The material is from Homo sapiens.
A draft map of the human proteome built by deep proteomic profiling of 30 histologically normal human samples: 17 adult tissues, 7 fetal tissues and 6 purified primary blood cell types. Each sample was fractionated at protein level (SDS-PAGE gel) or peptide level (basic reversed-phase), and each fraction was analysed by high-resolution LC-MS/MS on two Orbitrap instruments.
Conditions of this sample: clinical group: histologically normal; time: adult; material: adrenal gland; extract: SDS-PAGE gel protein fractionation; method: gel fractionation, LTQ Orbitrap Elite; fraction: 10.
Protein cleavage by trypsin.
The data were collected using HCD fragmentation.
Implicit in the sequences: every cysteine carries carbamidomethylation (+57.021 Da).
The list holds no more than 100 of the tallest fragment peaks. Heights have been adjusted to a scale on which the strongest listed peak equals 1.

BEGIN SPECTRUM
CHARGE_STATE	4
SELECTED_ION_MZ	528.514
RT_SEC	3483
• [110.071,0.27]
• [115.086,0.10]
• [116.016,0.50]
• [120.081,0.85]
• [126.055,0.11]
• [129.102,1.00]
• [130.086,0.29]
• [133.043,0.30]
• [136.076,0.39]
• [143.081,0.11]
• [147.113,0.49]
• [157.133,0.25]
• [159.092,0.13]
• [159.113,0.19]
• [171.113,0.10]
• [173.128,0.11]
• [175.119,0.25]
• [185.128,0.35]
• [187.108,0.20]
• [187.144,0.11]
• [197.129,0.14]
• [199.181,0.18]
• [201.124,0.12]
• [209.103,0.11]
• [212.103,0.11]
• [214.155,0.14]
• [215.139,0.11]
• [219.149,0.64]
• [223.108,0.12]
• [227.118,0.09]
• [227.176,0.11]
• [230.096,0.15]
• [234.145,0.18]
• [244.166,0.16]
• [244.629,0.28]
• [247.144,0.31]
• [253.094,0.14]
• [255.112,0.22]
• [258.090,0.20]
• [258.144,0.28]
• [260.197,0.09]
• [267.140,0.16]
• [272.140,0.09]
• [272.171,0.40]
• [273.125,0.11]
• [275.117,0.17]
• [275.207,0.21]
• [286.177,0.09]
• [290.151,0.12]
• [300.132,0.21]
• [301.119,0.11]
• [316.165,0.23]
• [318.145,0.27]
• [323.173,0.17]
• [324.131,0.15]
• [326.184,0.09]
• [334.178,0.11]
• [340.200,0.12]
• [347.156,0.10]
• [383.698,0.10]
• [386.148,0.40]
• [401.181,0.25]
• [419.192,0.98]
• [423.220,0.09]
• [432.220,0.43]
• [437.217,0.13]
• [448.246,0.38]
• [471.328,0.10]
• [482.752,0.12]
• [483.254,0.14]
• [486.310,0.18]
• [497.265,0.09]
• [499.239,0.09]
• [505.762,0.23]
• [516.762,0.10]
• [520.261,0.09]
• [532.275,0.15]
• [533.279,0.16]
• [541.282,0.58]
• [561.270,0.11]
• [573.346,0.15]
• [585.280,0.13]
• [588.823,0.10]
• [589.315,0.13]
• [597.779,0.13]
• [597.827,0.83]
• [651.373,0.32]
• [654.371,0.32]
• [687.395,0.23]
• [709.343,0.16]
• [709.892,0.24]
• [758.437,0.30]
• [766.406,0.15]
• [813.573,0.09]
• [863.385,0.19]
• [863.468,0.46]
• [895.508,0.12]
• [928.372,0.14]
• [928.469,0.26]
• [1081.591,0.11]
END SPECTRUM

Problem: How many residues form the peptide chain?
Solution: It has 18 residues.

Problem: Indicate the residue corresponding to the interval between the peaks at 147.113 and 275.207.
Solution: The spacing comes out at 128.094. That corresponds to lysine (K), residue mass 128.095.

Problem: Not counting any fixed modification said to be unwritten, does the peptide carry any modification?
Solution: Affirmative: acetylation on the N-terminus.

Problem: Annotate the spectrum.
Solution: immonium H = 110.071, immonium F = 120.081, y1-H2O = 129.102, y1-NH3 = 130.086, immonium C(cam) = 133.043, a1 = 143.081, y1 = 147.113, internal ANS-H2O = 255.112, internal ANS = 273.125, y2 = 275.207, a2 = 290.151, b2-H2O = 300.132, b2-NH3 = 301.119, b2 = 318.145, internal ADH = 324.131, internal PNK = 340.200, b3-H2O = 401.181, b3 = 419.192, internal LADH = 437.217, y8²⁺ = 448.246, y4 = 486.310, internal PCQL = 499.239, y9²⁺ = 505.762, y10-H2O²⁺ = 532.275, y10²⁺ = 541.282, y5 = 573.346, y11-H2O²⁺ = 588.823, y11-NH3²⁺ = 589.315, y11²⁺ = 597.827, y12²⁺ = 654.371, y6 = 687.395, y13-NH3²⁺ = 709.892, y7 = 758.437

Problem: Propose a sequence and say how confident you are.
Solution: [Acetyl]-QFTPCQLLADHANSPNKK
Certainty: 0.99